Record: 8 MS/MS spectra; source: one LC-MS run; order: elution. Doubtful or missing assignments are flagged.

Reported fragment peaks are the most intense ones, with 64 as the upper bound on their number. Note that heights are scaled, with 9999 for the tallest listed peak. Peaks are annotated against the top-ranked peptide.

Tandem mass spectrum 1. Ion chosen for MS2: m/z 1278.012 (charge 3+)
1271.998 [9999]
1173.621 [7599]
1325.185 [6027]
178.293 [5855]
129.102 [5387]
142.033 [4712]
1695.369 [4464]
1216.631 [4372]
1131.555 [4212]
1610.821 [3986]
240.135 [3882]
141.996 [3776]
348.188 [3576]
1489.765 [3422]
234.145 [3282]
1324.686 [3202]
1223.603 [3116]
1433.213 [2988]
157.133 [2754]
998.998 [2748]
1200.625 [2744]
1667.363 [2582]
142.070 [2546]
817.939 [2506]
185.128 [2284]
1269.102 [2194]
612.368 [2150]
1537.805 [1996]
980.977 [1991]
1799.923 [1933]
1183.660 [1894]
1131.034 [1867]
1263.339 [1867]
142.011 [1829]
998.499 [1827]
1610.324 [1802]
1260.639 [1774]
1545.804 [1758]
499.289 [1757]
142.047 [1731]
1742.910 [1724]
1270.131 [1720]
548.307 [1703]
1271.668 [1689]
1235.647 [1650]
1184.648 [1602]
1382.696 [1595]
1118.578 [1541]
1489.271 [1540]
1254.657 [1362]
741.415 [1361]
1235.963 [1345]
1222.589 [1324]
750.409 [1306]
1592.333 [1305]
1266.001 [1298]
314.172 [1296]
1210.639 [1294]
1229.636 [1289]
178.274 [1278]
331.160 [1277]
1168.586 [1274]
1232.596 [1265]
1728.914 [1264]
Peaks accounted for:
y_1-H2O 129.102
a_2 157.133
b_2 185.128
y_2 234.145
b_3 314.172
y_3-NH3 331.160
y_3 348.188
b_5 499.289
y_5 548.307
b_6 612.368
b_7 741.415
y_7 750.409
y_15++ 817.939
y_11-NH3 1118.578
y_32+++ 1173.621
b_11 1183.660
y_33+++ 1216.631
precursor-H2O+++ 1271.998
y_24++ 1325.185
y_25++ 1382.696
y_26++ 1433.213
y_27++ 1489.765
y_28-NH3++ 1537.805
b_29++ 1592.333
y_29++ 1610.821
y_30++ 1667.363
b_32++ 1742.910
b_33++ 1799.923
Putative peptide: ALEKGLEILTDMSRPVQ(+0.98)LSDRETLLNSATTSLNSK
Posterior probability: 0.25
Next best: ALEKGLEILTDMSRPVQLSDRETLLNSATTSLNSK selected as M+1 (prob. 0.05); ALEKGLEILTDMSRPVQLSDRETLLN(+0.98)SATTSLNSK (prob. 0.05); other (prob. 0.65)
Observed mass: 3831.014 Da

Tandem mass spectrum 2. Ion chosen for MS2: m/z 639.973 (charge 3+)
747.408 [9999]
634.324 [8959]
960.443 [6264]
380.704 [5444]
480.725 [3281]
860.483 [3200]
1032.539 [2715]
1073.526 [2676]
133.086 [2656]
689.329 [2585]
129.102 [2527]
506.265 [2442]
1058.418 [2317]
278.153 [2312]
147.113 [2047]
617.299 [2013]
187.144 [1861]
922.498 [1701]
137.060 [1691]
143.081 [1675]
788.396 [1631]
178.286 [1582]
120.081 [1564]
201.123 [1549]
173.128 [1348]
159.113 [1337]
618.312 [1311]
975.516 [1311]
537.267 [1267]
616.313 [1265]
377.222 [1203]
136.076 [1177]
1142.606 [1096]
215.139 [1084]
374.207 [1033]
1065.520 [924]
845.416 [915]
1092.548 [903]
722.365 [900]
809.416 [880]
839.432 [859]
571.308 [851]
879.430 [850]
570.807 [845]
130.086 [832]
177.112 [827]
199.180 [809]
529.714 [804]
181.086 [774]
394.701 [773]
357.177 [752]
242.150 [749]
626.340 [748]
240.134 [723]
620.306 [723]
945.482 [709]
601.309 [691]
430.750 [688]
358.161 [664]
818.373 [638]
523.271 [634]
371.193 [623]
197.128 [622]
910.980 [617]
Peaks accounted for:
y_1-H2O 129.102
y_1-NH3 130.086
imm Y 136.076
b_2 143.081
y_1 147.113
internal LQ 242.150
y_2 278.153
internal QEV 357.177
internal LQE 371.193
y_6++ 374.207
y_3 377.222
b_8-H3PO4++ 394.701
y_7++ 430.750
b_10-H3PO4++ 480.725
y_4 506.265
b_10++ 529.714
b_11-H3PO4++ 537.267
y_5-H2O 616.313
y_5-NH3 617.299
b_6 620.306
y_5 634.324
b_7-H3PO4 689.329
b_14-H3PO4++ 722.365
y_6 747.408
b_8-H3PO4 788.396
y_15-H3PO4++ 839.432
b_9-H3PO4 845.416
b_10-H3PO4 960.443
y_8 975.516
y_9 1032.539
b_10 1058.418
b_11-H3PO4 1073.526
Putative peptide: AAEKGYS(+79.97)VGDLLQEVMK
Posterior probability: 0.99
Backbone bonds with an ion: 11 of 16
Observed mass: 1916.897 Da

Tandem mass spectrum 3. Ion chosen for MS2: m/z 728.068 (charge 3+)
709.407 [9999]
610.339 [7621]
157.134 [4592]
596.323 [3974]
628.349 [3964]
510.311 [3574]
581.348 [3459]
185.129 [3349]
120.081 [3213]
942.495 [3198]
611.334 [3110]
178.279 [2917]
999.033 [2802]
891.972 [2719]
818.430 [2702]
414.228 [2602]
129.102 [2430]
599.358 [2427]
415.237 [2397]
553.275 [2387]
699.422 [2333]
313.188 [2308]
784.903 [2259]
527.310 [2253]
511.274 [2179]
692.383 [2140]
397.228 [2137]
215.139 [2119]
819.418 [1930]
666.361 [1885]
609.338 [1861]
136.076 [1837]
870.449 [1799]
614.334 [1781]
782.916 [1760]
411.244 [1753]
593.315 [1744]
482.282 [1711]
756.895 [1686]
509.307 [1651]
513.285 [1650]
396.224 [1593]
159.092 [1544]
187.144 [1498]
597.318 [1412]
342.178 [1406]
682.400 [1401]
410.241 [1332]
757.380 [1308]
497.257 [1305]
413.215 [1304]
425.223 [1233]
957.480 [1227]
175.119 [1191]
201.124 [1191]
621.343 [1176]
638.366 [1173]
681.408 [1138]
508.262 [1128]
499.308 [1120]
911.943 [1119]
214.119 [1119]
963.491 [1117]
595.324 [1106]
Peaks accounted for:
imm F 120.081
y_1-H2O 129.102
a_2 157.134
b_2 185.129
y_7++ 397.228
b_6-H2O 599.358
y_18+++ 666.361
y_14++ 782.916
y_15++ 818.430
y_16++ 891.972
y_17++ 942.495
y_18++ 999.033
Putative peptide: AILTFALDSAEQKLLMSTTK selected as M+1
Posterior probability: 0.65
Next best: other (prob. 0.35)
Observed mass: 2181.182 Da (M+1 peak)

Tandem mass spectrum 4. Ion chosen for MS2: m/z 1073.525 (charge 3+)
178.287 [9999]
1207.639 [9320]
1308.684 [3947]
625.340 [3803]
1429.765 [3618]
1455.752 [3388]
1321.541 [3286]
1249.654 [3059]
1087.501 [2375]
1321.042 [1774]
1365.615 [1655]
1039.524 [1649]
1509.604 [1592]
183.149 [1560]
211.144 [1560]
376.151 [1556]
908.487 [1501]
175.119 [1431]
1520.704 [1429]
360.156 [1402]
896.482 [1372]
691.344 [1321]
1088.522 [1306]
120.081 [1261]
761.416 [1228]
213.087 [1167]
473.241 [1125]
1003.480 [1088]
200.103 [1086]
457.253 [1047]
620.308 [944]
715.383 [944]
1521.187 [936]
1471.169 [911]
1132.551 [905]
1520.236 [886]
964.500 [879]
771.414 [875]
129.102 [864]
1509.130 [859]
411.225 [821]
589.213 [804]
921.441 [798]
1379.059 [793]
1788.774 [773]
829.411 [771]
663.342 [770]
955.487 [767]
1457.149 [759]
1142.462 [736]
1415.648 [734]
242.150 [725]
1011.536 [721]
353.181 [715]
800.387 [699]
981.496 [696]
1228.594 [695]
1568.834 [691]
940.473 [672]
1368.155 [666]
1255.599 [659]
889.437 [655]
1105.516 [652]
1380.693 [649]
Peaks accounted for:
imm F 120.081
y_1-H2O 129.102
y_12++ 715.383
b_8 800.387
y_7-NH3 889.437
b_11 1087.501
b_13 1255.599
b_14 1415.648
y_12 1429.765
b_17 1788.774
Putative peptide: EGSADRLAGTEPAC(+57.02)MELPAELLQLQDFQK selected as M+1
Posterior probability: 0.60
Next best: other (prob. 0.40)
Observed mass: 3217.553 Da (M+1 peak)

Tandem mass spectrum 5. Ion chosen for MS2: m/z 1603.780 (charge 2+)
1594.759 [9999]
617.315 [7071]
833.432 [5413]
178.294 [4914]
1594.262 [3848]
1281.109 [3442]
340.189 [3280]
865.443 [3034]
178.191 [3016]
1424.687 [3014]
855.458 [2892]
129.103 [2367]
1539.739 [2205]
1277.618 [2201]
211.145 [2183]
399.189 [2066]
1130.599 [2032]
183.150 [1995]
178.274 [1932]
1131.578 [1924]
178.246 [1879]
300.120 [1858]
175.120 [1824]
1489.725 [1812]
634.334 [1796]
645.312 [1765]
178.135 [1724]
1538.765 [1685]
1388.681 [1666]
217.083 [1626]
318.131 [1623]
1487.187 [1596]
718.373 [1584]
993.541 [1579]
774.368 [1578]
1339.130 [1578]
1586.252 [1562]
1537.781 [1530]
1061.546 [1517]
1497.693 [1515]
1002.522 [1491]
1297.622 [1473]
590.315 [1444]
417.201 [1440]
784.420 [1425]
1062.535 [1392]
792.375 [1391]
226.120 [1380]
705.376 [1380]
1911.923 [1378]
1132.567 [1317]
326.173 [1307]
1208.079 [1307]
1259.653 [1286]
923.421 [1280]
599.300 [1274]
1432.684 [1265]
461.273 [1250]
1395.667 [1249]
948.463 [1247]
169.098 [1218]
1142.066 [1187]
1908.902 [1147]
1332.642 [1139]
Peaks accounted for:
y_1 175.120
y_6-NH3 617.315
y_6 634.334
y_7 705.376
b_7 784.420
y_8 833.432
b_8 855.458
y_9 948.463
b_9 1002.522
y_10 1061.546
b_10 1131.578
y_12 1277.618
y_13 1424.687
y_14 1537.781
b_13 1539.739
precursor-NH3++ 1594.262
precursor-NH3++ M+1 1594.759
Putative peptide: IVEEANKAFEYNMQIFSELDQAGSMLAR selected as M+2
Posterior probability: 0.70
Next best: IVEEANKAFEYNMQ(+0.98)IFSELDQAGSMLAR selected as M+1 (prob. 0.20); IVEEANKAFEYN(+0.98)MQIFSELDQAGSMLAR selected as M+1 (prob. 0.05)
Either deamidation, or the instrument picked a heavier isotope.
Protein match: Heme oxygenase 2 (Hmox2, O70252)
Observed mass: 3205.545 Da (M+2 peak)

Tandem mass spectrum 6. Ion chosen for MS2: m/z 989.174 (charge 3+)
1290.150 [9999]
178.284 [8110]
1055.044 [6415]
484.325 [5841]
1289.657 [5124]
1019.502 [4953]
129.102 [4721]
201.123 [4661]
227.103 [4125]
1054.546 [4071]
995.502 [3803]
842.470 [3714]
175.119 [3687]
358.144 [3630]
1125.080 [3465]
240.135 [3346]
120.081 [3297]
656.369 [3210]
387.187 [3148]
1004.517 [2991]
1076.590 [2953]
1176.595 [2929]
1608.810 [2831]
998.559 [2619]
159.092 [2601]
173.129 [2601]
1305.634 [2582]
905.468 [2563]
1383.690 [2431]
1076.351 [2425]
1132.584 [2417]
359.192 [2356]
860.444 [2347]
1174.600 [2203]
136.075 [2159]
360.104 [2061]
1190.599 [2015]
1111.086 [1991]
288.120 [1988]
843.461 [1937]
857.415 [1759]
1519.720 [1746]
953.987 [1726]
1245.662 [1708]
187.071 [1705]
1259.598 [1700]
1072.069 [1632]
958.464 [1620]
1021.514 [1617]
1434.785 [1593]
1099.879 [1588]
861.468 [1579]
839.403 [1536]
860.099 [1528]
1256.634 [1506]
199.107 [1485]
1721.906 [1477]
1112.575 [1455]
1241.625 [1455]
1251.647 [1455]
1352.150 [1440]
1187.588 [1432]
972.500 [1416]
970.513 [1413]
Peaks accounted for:
imm F 120.081
a_2 173.129
y_1 175.119
b_2 201.123
b_3-H2O 240.135
internal TGE 288.120
internal PEM 358.144
a_4 359.192
b_4 387.187
b_8-H2O 839.403
b_8 857.415
y_8 905.468
y_9 1019.502
y_19++ 1054.546
y_19++ M+1 1055.044
y_20++ 1111.086
y_10 1132.584
y_21++ 1176.595
y_23++ 1289.657
y_23++ M+1 1290.150
y_14 1608.810
y_15 1721.906
Putative peptide: VTGEPEMIGTEVISEFLINSEESKVAR selected as M+1
Posterior probability: 0.90
Backbone bonds with an ion: 11 of 26
Protein match: Trafficking protein particle complex 8 (Trappc8, A0A286YCX6)
Observed mass: 2964.500 Da (M+1 peak)

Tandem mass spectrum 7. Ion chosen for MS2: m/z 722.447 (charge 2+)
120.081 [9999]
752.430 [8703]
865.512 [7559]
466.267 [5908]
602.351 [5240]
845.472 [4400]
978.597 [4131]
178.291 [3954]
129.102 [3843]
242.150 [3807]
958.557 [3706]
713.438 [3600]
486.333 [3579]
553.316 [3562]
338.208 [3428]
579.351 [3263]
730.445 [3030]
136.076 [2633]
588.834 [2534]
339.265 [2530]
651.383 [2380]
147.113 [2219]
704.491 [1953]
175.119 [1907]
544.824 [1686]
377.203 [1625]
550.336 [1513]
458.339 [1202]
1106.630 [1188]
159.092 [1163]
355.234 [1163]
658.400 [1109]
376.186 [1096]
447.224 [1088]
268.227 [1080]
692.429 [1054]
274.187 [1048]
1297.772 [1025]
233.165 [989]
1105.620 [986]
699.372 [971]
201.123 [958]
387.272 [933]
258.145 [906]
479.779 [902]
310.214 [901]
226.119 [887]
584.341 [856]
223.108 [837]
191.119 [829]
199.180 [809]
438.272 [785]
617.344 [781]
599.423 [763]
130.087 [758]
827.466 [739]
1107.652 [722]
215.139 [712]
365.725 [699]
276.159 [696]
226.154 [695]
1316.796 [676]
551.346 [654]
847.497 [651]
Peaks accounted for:
imm F 120.081
y_1-H2O 129.102
y_1-NH3 130.087
y_1 147.113
internal KP 226.154
y_2-H2O 258.145
b_1 268.227
y_2 276.159
b_2 339.265
y_6++ 365.725
internal FLD 376.186
y_3 377.203
internal AFLD 447.224
a_3 458.339
y_8++ 479.779
b_3 486.333
y_9++ 553.316
y_5-H2O 584.341
y_10++ 588.834
y_5 602.351
precursor-H2O++ 713.438
y_6 730.445
y_7-H2O 827.466
y_7 845.472
y_8 958.557
y_9 1105.620
y_9 M+1 1106.630
b_10 1297.772
Putative peptide: (+210.20)-GAFLDKPKTEK
Posterior probability: 0.90
Backbone bonds with an ion: 9 of 10
Protein match: Protein phosphatase 1B (Ppm1b, P36993)
Observed mass: 1442.879 Da

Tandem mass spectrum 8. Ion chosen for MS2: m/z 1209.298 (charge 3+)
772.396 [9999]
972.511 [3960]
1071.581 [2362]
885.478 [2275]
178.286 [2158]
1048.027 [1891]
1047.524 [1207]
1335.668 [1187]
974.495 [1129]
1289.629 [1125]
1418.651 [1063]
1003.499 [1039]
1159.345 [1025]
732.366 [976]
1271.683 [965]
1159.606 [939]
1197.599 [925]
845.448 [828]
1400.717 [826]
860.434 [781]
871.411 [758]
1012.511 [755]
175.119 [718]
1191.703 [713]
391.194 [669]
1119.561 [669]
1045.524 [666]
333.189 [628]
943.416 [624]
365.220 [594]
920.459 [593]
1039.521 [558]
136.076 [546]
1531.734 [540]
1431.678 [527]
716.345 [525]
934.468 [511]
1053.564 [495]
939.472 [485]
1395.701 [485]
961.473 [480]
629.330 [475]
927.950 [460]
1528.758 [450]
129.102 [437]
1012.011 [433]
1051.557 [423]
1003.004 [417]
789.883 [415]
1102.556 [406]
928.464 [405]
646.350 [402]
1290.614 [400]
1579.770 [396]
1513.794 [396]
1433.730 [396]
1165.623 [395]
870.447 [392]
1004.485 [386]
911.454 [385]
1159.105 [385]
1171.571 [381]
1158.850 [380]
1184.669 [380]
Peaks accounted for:
y_1 175.119
y_3 333.189
b_6-NH3 629.330
b_6 646.350
y_7 772.396
y_8 885.478
y_9 972.511
y_20++ 1051.557
y_10-H2O 1053.564
y_10 1071.581
b_11-H2O 1119.561
y_22++ 1165.623
y_11 1184.669
y_12 1271.683
y_13 1400.717
y_14 1513.794
Putative peptide: TLFGNLMSSSVSALDTITTTALESLVSIPENVSAR selected as M+1
Posterior probability: 0.90
Backbone bonds with an ion: 13 of 34
Protein match: Kinesin-like protein KIF11 (Kif11, Q6P9P6)
Observed mass: 3624.872 Da (M+1 peak)

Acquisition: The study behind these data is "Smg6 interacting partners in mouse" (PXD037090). Sample: Mus musculus. Sample conditions: material: chromatoid body from testis; genotype: control (Smg6 floxed, Ngn3-Cre negative); extract: DDX4 immunoprecipitation (chromatoid body isolation). The sample was digested using trypsin. The measurements used LTQ Orbitrap Elite as the mass spectrometer and HCD for fragmentation.